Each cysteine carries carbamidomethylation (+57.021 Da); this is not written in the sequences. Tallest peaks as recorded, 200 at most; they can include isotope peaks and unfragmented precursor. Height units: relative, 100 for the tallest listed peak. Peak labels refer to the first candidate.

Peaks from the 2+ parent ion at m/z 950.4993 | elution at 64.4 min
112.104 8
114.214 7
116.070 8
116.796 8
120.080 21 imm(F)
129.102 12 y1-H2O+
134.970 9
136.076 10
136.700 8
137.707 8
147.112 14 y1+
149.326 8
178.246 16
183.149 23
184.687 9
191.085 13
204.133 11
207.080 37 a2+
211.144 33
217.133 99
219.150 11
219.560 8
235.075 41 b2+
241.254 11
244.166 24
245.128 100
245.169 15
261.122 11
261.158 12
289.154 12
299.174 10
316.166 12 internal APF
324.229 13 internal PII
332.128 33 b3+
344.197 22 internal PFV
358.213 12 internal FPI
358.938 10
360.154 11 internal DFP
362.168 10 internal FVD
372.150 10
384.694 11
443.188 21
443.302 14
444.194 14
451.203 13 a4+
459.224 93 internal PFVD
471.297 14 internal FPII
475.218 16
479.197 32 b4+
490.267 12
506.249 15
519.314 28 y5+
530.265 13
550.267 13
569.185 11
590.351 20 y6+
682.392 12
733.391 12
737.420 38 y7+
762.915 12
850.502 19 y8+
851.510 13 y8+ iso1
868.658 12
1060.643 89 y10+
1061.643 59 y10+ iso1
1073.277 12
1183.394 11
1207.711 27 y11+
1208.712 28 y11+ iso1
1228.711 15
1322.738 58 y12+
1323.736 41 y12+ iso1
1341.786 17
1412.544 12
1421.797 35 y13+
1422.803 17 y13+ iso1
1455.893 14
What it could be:
* M(diox)APFVDFPIIFASALTK: 0.85
Chemical formula: C91H138N18O24S | Precursor error: -0.6 ppm | Intensity explained: 52% | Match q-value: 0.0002 | Protein: GTPase Der (der, A0A0S3ULG1) | Observed mass: 1898.984 Da | Order not shown by the fragments: M1-A2, P8-I9, S13-T16

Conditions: This one is from Prevotella intermedia ATCC 25611 = DSM 20706. Digestion of the proteins employed trypsin. Instrument for these spectra: Orbitrap Fusion Lumos.